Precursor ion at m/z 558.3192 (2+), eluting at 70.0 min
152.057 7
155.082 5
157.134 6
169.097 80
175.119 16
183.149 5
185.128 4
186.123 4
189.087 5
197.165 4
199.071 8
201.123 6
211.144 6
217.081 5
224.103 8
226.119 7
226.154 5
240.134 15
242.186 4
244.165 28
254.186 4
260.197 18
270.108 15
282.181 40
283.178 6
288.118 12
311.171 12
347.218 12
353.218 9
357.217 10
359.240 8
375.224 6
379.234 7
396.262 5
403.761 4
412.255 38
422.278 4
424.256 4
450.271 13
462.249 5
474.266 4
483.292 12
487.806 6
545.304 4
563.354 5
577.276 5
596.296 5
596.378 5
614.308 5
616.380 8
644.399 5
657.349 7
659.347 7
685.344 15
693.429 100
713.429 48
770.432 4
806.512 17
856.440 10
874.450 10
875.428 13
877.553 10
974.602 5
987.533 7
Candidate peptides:
#1 KLDDLGVDLK 0.90
Mods: none; Elemental formula: C49H86N12O17; Share of listed intensity explained: 9%; Bonds covered: 6 of 9; Protein: HNH domain-containing protein (SPOA0125, Q5LLA1); Location: 267-276; Taxon: Ruegeria pomeroyi; Stretches of unproven order: L5-V7, L9-K10
Peak labels: 260.197 = y2 | 856.440 = b8 | 874.450 = y8 | 357.217 = b3 | 987.533 = y9 | 375.224 = y3 | 644.399 = y6 | 242.186 = b2
Probable co-eluting peptide: AAPALPLAPAPK [z=2] - 240.134 = b3 | 244.165 = y2 | 311.171 = b4 | 412.255 = y4 | 424.256 = b5 | 483.292 = y5 | 596.378 = y6 | 693.429 = y7 | 806.512 = y8 | 877.553 = y9 | 974.602 = y10

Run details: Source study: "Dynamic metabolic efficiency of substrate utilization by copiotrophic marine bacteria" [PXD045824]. Species listed for the study: Alteromonas macleodii and Ruegeria pomeroyi DSS-3. Sample conditions: strain: DSS-3; material: cells; medium: glucose + acetate. The sample was digested using trypsin. Data were collected on Orbitrap Fusion.